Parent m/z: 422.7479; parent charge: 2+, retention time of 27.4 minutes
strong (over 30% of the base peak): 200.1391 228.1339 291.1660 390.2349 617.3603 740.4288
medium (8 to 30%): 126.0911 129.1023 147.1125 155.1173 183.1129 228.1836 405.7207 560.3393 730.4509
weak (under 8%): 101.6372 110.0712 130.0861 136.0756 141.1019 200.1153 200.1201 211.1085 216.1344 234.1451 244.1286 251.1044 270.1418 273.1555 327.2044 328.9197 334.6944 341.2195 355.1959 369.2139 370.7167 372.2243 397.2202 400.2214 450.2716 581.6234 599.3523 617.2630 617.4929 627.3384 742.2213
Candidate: NLGK[Acetyl]VGSK
Confidence: fairly high
Alternative assignments: none close
Chemical formula: C36H65N11O12
Theoretical neutral mass: 843.4814 Da
Precursor error: -0.2 ppm
Explained intensity: 71%
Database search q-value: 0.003
Protein's organism: Homo sapiens
Order not shown by the fragments: none
Assignments:
126.0911: immonium K(ac)-NH3
129.1023: y1-H2O
130.0861: y1-NH3
147.1125: y1
200.1391: a2
211.1085: b2-NH3
216.1344: y2-H2O
228.1339: b2
234.1451: y2
244.1286: VGS internal
273.1555: y3-H2O
291.1660: y3
327.2044: GK[Acetyl]V internal
341.2195: LGK[Acetyl] internal
372.2243: y4-H2O
390.2349: y4
560.3393: y5
599.3523: y6-H2O
617.3603: y6
730.4509: y7

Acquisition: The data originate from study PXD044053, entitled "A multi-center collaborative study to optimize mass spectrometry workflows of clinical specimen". Sample organism: Homo sapiens. Proteins were digested with trypsin. Fragmentation used: HCD.